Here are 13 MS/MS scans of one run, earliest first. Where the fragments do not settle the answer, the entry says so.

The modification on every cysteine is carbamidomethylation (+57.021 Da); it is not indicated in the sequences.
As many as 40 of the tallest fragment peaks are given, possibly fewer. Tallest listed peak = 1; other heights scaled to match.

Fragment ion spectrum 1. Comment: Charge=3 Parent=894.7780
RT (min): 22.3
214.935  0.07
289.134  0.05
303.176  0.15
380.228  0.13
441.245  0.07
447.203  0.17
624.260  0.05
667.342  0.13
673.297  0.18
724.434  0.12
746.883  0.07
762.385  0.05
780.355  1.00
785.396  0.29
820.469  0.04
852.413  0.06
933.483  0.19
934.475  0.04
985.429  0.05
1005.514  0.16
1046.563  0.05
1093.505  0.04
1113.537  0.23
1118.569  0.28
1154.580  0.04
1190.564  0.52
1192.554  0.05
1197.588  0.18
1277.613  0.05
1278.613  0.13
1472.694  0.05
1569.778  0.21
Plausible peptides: {"KCSAPEPSQKPPGKPCPGLAYEQR": 0.90}
Share of listed intensity explained: 65%
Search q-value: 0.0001
Protein's organism: Homo sapiens
Peaks accounted for:
ion	m/z
b2	289.134
y2	303.176
internal-KPPG	380.228
internal-PSQK	441.245
b4	447.203
internal-PEPSQK	667.342
b6	673.297
b14^2	746.883
y6-NH3	762.385
y14^2	785.396
y8	933.483
b9	985.429
y18^2	1005.514
y9	1093.505
b10	1113.537
y20^2	1118.569
y10	1190.564
y22^2	1197.588
y23^2	1277.613
y14	1569.778

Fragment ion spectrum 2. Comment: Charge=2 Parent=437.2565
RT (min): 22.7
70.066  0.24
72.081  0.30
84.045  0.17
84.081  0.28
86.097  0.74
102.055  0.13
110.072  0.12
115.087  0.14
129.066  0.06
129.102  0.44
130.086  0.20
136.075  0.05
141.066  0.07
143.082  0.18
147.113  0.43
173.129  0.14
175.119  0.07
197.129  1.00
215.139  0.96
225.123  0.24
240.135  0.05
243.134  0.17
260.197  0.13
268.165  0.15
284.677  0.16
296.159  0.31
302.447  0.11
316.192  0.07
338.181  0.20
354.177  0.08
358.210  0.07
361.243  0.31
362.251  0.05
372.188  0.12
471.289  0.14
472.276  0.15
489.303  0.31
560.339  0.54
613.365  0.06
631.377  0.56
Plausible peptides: {"ELAAQTIK": 0.98}
Share of listed intensity explained: 70%
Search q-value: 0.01
Protein's organism: Homo sapiens
Peaks accounted for:
ion	m/z
Imm-E-H2O	84.045
Imm-K-NH3	84.081
Imm-L/I	86.097
a1	102.055
internal-AA-CO	115.087
y1-H2O	129.102
y1-NH3	130.086
internal-AA	143.082
y1	147.113
a2	215.139
b2-H2O	225.123
b2	243.134
y2	260.197
b3-H2O	296.159
y6^2	316.192
y3	361.243
internal-AAQT	372.188
y4-H2O	471.289
y4-NH3	472.276
y4	489.303
y5	560.339
y6-H2O	613.365
y6	631.377

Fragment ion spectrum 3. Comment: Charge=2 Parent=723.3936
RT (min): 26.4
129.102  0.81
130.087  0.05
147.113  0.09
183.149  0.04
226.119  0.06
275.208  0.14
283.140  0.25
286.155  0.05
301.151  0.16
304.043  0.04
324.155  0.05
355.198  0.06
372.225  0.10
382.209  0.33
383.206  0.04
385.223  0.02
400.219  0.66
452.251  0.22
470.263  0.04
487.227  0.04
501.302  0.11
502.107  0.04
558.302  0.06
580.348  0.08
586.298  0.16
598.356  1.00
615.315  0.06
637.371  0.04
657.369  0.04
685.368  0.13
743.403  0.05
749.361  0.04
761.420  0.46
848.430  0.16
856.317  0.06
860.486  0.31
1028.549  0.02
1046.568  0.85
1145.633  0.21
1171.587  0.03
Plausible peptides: {"GDKVWVYPPEKK": 0.99}
Share of listed intensity explained: 94%
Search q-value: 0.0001
Protein's organism: Homo sapiens
Peaks accounted for:
ion	m/z
y1-H2O	129.102
y1-NH3	130.087
y1	147.113
y2	275.208
b3-H2O	283.140
internal-VW	286.155
b3	301.151
internal-PPE	324.155
internal-PEK	355.198
a4	372.225
b4-H2O	382.209
internal-VWV	385.223
b4	400.219
internal-PPEK	452.251
y4	501.302
a5	558.302
y5-H2O	580.348
b5	586.298
y5	598.356
y10^2	637.371
a6	657.369
b6	685.368
y6-H2O	743.403
y6	761.420
b7	848.430
y7	860.486
y8-H2O	1028.549
y8	1046.568
y9	1145.633
b10	1171.587

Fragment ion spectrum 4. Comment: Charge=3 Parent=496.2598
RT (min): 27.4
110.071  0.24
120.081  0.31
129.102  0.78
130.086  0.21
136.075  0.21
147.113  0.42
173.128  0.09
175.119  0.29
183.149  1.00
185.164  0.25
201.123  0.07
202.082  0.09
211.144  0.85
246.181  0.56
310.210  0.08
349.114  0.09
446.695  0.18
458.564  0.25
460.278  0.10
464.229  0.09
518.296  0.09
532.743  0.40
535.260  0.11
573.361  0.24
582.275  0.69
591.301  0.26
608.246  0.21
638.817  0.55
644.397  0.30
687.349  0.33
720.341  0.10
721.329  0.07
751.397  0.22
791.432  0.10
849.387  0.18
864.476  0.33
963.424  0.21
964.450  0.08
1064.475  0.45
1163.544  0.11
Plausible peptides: {"IPLVTNEECQKR": 0.99}
Share of listed intensity explained: 53%
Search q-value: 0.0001
Peaks accounted for:
ion	m/z
internal-VT-CO	173.128
y1	175.119
a2	183.149
internal-VT	201.123
b2	211.144
internal-PLV	310.210
y11^3	458.564
y8^2	532.743
y9^2	582.275
y4	591.301
y10^2	638.817
y11^2	687.349
y5	720.341
y6	849.387
y7	963.424
y8	1064.475
y9	1163.544

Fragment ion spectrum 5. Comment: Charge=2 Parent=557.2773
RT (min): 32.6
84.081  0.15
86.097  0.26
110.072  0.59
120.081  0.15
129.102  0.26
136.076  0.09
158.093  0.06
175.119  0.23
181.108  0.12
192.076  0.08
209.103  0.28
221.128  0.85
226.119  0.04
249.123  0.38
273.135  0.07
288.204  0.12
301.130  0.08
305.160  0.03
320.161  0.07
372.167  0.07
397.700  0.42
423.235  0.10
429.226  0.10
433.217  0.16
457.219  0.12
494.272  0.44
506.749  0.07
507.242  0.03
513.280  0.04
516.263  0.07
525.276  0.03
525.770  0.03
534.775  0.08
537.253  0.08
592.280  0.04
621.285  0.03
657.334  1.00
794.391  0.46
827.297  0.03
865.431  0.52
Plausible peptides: {"TFAHYATFR": 0.99}
Share of listed intensity explained: 82%
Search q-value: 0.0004
Protein's organism: Homo sapiens
Peaks accounted for:
ion	m/z
Imm-H	110.072
Imm-F	120.081
Imm-Y	136.076
y1-NH3	158.093
y1	175.119
internal-AH-CO	181.108
internal-AH	209.103
a2	221.128
b2	249.123
internal-HY-CO	273.135
internal-HY	301.130
y2-NH3	305.160
b3	320.161
internal-AHY	372.167
y6^2	397.700
y3	423.235
a4	429.226
y7^2	433.217
b4	457.219
y4	494.272
y8^2	506.749
y5	657.334
y6	794.391
y7	865.431

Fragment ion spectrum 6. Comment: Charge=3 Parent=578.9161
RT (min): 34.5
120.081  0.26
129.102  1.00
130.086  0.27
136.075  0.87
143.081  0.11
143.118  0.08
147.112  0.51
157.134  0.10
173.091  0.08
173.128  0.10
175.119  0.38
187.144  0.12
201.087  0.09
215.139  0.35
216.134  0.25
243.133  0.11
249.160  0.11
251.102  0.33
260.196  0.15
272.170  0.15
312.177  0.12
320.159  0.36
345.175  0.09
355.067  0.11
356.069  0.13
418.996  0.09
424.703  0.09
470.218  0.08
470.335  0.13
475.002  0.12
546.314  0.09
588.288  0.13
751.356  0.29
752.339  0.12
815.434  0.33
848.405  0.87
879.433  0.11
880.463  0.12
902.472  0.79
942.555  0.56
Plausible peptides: {"IEDDNDNAPYFEHR": 0.90}
Share of listed intensity explained: 34%
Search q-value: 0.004
Protein's organism: Homo sapiens
Peaks accounted for:
ion	m/z
Imm-F	120.081
Imm-Y	136.075
y1	175.119
a2	215.139
b2	243.133
y2	312.177
y6^2	424.703
y4	588.288
y5	751.356
y6	848.405

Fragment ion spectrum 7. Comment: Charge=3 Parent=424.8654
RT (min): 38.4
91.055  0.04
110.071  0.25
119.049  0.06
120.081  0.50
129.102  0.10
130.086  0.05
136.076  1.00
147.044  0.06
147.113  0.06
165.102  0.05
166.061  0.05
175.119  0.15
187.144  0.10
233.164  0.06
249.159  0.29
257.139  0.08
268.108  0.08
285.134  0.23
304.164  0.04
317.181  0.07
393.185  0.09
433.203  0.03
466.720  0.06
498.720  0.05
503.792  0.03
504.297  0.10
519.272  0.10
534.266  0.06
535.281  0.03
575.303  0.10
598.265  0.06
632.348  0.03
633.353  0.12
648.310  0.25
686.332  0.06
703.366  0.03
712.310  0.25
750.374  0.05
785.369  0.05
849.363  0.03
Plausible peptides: {"YIFHNFM[Oxidation]ER": 0.99}
Share of listed intensity explained: 68%
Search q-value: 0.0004
Protein's organism: Homo sapiens
Peaks accounted for:
ion	m/z
Imm-H	110.071
Imm-F	120.081
Imm-Y	136.076
y1	175.119
a2	249.159
internal-FH-CO	257.139
internal-FH	285.134
y2	304.164
y7-CH4SO^2	466.720
y7^2	498.720
y4-CH4SO	534.266
y4	598.265
y5-CH4SO	648.310
y5	712.310
y6-CH4SO	785.369
y6	849.363

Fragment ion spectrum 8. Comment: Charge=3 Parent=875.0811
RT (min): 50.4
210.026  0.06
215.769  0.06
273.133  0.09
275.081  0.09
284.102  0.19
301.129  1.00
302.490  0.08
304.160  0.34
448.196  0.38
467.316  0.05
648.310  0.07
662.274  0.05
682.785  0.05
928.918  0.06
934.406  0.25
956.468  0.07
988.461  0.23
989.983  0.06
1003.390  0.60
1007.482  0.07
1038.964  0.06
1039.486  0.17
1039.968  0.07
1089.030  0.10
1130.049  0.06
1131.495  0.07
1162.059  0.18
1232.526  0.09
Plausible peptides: {"YHFVTPLTSM[Oxidation]VVTKPEDNEDER": 0.90}
Share of listed intensity explained: 70%
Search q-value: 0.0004
Protein's organism: Homo sapiens
Peaks accounted for:
ion	m/z
a2	273.133
b2	301.129
y2	304.160
b3	448.196
b5	648.310
y5	662.274
y17-CH4SO^2	956.468
y17^2	988.461
y8	1003.390
y20-CH4SO^2	1130.049
y9	1131.495
y20^2	1162.059
y10	1232.526

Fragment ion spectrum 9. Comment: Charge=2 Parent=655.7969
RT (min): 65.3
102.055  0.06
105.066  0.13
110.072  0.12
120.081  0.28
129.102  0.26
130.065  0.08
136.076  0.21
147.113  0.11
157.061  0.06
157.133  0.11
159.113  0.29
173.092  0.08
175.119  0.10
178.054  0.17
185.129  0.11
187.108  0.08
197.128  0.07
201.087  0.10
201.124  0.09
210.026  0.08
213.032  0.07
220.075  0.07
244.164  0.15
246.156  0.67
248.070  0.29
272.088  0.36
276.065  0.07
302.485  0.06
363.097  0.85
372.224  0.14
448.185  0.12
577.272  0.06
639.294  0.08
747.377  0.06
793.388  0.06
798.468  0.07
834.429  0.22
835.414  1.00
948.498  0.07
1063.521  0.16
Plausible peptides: not identified

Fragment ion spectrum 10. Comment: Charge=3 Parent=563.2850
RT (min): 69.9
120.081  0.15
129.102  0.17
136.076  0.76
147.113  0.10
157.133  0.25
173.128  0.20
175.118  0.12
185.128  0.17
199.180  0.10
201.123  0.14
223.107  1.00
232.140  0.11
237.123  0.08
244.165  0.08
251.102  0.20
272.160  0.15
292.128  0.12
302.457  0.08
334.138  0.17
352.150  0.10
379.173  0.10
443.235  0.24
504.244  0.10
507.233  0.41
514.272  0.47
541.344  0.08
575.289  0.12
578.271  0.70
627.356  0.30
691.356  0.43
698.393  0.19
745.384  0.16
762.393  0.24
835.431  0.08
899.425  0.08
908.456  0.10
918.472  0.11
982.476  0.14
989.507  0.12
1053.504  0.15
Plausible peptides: {"SYTVAIAGYALAQM[Oxidation]GR": 0.99}
Share of listed intensity explained: 87%
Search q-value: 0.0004
Protein's organism: Homo sapiens
Peaks accounted for:
ion	m/z
Imm-Y	136.076
internal-AI-CO	157.133
internal-TV-CO	173.128
y1	175.118
internal-AI	185.128
internal-TV	201.123
a2	223.107
y2	232.140
b2	251.102
internal-TVA	272.160
internal-AGY	292.128
b3-H2O	334.138
b3	352.150
y3	379.173
y4-CH4SO	443.235
b5-H2O	504.244
y4	507.233
y5-CH4SO	514.272
y11-NH3^2	575.289
y5	578.271
y6-CH4SO	627.356
y6	691.356
y7-CH4SO	698.393
b8-H2O	745.384
y7	762.393
b9-H2O	908.456
y9-CH4SO	918.472
y9	982.476
y10	1053.504

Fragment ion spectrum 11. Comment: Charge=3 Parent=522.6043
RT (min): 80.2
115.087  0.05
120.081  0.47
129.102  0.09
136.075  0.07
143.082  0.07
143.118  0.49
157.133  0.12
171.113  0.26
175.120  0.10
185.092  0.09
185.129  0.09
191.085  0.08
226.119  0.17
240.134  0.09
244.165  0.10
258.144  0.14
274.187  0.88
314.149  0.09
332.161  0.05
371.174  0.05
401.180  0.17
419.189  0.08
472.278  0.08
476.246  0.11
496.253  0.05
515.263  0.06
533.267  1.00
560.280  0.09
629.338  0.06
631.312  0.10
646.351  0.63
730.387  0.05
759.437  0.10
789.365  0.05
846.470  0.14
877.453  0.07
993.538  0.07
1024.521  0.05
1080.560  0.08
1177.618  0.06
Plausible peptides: {"AVSMPSFSILGSDVR": 0.99}
Share of listed intensity explained: 76%
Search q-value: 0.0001
Protein's organism: Homo sapiens
Peaks accounted for:
ion	m/z
Imm-F	120.081
a2	143.118
b2	171.113
y1	175.120
internal-PS	185.092
b3-H2O	240.134
b3	258.144
y2	274.187
internal-PSF-H2O	314.149
internal-PSF	332.161
b4-H2O	371.174
internal-PSFS	419.189
y4	476.246
y5	533.267
y6	646.351
y7	759.437
b8-H2O	789.365
y8	846.470
y9	993.538
y10	1080.560
y11	1177.618

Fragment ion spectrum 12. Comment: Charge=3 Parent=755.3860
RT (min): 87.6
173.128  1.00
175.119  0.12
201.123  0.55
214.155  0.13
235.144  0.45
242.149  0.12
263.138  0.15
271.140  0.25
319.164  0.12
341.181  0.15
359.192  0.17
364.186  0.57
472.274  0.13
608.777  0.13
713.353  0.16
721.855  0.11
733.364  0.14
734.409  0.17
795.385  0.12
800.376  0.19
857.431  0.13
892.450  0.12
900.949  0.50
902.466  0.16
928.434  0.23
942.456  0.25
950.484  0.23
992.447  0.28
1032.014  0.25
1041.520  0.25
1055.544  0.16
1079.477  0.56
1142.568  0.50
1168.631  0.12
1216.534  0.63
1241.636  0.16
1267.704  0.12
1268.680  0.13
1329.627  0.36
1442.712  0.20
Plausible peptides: unidentified

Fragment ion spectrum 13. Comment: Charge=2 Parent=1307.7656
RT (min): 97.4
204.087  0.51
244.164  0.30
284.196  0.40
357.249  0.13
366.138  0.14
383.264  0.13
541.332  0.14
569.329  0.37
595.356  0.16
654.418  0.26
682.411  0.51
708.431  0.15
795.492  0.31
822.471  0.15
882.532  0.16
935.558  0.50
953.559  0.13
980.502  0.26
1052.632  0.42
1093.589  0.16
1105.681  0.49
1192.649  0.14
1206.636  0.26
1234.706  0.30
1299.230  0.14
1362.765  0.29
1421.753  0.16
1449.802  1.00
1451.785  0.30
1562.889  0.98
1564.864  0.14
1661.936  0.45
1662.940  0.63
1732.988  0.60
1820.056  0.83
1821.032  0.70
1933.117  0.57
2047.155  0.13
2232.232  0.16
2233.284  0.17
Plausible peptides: {"GLLVGEILSAVLSQEGINILTHLPK": 0.99}
Share of listed intensity explained: 78%
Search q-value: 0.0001
Protein's organism: Homo sapiens
Peaks accounted for:
ion	m/z
y2	244.164
b3	284.196
y3	357.249
b4	383.264
a6	541.332
b6	569.329
y5	595.356
a7	654.418
b7	682.411
y6	708.431
b8	795.492
y15-H2O^2	822.471
b9	882.532
y8	935.558
b10	953.559
b11	1052.632
y10	1105.681
y11	1234.706
p-NH3^2	1299.230
y12	1362.765
y13	1449.802
y14	1562.889
y15	1661.936
b17-NH3	1662.940
y16	1732.988
y17	1820.056
y18	1933.117
y21	2232.232

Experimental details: The sample originates from Homo sapiens. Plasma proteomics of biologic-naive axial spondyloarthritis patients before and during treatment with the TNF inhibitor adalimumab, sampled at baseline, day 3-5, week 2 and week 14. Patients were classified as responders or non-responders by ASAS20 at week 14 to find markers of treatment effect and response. Conditions of this sample: material: depleted plasma; treatment: adalimumab; clinical group: axial spondyloarthritis, non-responder. Digested with trypsin. The instrument was Q Exactive HF.